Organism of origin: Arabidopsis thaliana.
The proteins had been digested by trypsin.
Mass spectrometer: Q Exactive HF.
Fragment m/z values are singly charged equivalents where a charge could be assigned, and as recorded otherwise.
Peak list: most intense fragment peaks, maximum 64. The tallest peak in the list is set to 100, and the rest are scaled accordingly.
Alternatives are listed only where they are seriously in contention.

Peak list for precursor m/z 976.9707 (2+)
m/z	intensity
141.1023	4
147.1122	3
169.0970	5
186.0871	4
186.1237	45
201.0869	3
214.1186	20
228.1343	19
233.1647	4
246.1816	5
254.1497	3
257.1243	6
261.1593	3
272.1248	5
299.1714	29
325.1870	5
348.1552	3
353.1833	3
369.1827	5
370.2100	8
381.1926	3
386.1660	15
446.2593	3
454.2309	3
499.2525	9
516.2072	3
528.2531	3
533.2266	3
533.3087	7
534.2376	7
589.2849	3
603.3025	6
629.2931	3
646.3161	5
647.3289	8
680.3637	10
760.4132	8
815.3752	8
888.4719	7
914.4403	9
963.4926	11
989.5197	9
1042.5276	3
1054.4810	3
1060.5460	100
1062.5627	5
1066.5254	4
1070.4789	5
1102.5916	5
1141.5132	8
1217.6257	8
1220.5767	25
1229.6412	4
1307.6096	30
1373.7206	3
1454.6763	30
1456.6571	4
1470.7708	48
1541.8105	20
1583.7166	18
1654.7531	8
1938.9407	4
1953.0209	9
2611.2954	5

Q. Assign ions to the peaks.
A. y1 = 147.1122, y2 = 246.1816, y4 = 446.2593, y6 = 680.3637, y8 = 963.4926, y9 = 1060.5460, y10 = 1220.5767, y11 = 1307.6096, y12 = 1454.6763, y13 = 1583.7166, y14 = 1654.7531, b2 = 228.1343, b3 = 299.1714, b4 = 370.2100, b5 = 499.2525, b6 = 646.3161, y9-H2O = 1042.5276, b4-NH3 = 353.1833, b6-NH3 = 629.2931, internal NA = 186.0871, internal AE = 201.0869, internal NAA = 257.1243, internal AAE = 272.1248, internal AEF = 348.1552, internal PPW = 381.1926, internal NAAE = 386.1660

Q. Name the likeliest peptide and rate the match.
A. INAAEFSC(cam)PPWFSAEVK [90%]

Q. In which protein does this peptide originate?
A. CBL-interacting serine/threonine-protein kinase 24 (CIPK24, Q9LDI3), residues 222 to 238 (shared; other genes: 2).

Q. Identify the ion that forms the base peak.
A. At m/z 1060.5460 the ion is y9, which denotes the last 9 residues (PPWFSAEVK), charge 1+.

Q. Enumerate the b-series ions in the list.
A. b2, b3, b4, b5 and b6.

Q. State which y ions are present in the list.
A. y1, y2, y4, y6, y8, y9, y10, y11, y12, y13 and y14.